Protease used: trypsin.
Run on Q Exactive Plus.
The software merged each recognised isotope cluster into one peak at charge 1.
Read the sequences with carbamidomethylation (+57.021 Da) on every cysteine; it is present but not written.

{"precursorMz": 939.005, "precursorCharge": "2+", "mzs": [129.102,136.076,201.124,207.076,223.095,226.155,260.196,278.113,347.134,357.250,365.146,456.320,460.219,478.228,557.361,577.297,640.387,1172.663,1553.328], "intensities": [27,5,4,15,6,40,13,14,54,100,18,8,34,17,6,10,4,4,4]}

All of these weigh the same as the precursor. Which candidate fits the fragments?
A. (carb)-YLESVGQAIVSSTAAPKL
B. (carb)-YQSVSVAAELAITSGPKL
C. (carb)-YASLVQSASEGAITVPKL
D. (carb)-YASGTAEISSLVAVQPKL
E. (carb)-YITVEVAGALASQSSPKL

(carb)-YASLVQSASEGAITVPKL, labeled C. Count of matched b and y ions: 3 for A, 3 for B, 10 for C, 5 for D and 3 for E.

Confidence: strong, 90%
Annotated peaks: 136.076 is imm(Y); 201.124 is internal-SL; 207.076 is b(1); 226.155 is internal-PK; 260.196 is y(2); 278.113 is b(2); 347.134 is b(3)-H2O; 357.250 is y(3); 365.146 is b(3); 456.320 is y(4); 460.219 is b(4)-H2O; 478.228 is b(4); 557.361 is y(5); 577.297 is b(5); 1172.663 is y(12)